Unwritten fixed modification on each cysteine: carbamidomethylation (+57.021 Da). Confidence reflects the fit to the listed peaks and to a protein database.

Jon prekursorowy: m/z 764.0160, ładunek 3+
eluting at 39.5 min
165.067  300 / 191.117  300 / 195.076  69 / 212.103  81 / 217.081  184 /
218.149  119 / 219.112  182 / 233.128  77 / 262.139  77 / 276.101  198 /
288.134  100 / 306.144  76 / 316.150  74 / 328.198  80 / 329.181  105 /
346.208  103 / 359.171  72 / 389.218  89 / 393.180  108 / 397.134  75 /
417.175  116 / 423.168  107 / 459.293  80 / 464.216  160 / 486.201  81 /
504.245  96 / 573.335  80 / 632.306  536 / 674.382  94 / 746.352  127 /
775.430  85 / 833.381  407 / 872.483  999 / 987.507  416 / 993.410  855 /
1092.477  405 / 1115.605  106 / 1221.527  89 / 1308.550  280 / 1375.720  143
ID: M(+15.99)QFTM(+15.99)DEPYKDPTTNIQAK
Certainty: very high, 99%
Intensity explained: 39%
Bonds covered: 12 of 18
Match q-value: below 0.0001
Source protein: Spectrin alpha chain (A0A5K4F8H0)
Position in protein: 1516-1534
Observed mass: 2289.026 Da
Order taken from the database: M1-Q2, T4-E7, P8-Y9, A18-K19
Annotated peaks:
mz,ion
218.149,y2
346.208,y3
459.293,y4
573.335,y5
674.382,y6
775.430,y7
872.483,y8
987.507,y9
1115.605,y10
1375.720,y12
276.101,b2
423.168,b3
328.198,y3-18
329.181,y3-17
212.103,b2-64
359.171,b3-64
389.218,internal-PYK
504.245,internal-PYKD
Looks chimeric with: AFSEVCSNPAAMDK [z=2] - b2 219.112, y2 262.139, b3 306.144, y3 393.180, y4 464.216, y6 632.306, y7 746.352, y8 833.381, y9 993.410, y10 1092.477, y11 1221.527, y12 1308.550

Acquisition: Sampled organism(s): Schistosoma mansoni. The proteins had been digested by trypsin. The peptides were measured on Q Exactive HF.